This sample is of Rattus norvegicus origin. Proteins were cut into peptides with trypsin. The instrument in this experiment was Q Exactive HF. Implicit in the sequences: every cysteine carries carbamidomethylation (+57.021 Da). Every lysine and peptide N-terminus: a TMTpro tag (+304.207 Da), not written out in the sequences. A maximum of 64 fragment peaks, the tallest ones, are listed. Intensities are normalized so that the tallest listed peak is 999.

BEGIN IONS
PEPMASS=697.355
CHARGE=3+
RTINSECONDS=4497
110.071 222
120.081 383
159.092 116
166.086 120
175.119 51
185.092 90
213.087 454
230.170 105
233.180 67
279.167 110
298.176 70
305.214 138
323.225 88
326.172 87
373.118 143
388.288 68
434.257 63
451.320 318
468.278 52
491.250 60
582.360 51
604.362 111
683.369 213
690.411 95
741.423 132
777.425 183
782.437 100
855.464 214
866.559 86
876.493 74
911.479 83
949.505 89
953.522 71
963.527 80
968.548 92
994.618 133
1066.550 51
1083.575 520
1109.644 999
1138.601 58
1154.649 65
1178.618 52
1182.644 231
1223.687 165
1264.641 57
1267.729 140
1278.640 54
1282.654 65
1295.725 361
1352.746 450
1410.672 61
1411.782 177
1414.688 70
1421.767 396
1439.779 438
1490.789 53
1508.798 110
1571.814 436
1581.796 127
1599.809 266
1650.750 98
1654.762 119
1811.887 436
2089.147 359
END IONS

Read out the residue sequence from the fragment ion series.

The precursor's neutral mass is 2089.043 Da, given m/z 697.355 and charge 3+.

The y series goes from the C-terminus, and its starting value is water plus a proton (19.018):
y1 166.086: +147.068 = F
y2 279.167: +113.081 = L/I
y4 491.250: +212.083 = a gap, perhaps D + P
From the last y ion up to MH+: 1598.80 = an unresolved gap

b ions in order from the N-terminus, measured from a proton (1.007):
b1 434.257: +433.250 = E with the terminal +304.21
b2 866.559: +432.302 = K(+304.21)
b3 994.618: +128.059 = Q
b4 1109.644: +115.026 = D
b5 1295.725: +186.081 = W
b6 1352.746: +57.021 = G
b7 1439.779: +87.033 = S
b8 1599.809: +160.030 = C(+57.02)
b10 1811.887: +212.078 = a gap, perhaps D + P
Last b -> MH+ - H2O (whole peptide): 260.15 = a gap, perhaps F + L/I

Combined: EKQDWGSC<gap 212.078>LF. These steps give only the mass of each gap. Leu and Ile weigh the same, so both are written L.

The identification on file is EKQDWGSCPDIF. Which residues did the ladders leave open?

- PD: calculated 212.080, observed 212.078
Peptide mass: 2089.044 Da (calculated).

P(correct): 99%
Fragment ions: immonium F (120.081) | immonium W (159.092) | y1 (166.086) | PD-CO internal (185.092) | PD internal (213.087) | y2 (279.167) | cleaved tag (305.214) | PDI internal (326.172) | CPD internal (373.118) | b1 (434.257) | y4 (491.250) | b2 (866.559) | b3 (994.618) | b4 (1109.644) | a5 (1267.729) | b5 (1295.725) | b6 (1352.746) | a7 (1411.782) | b7-H2O (1421.767) | b7 (1439.779) | a8 (1571.814) | b8-H2O (1581.796) | b8 (1599.809) | b10 (1811.887)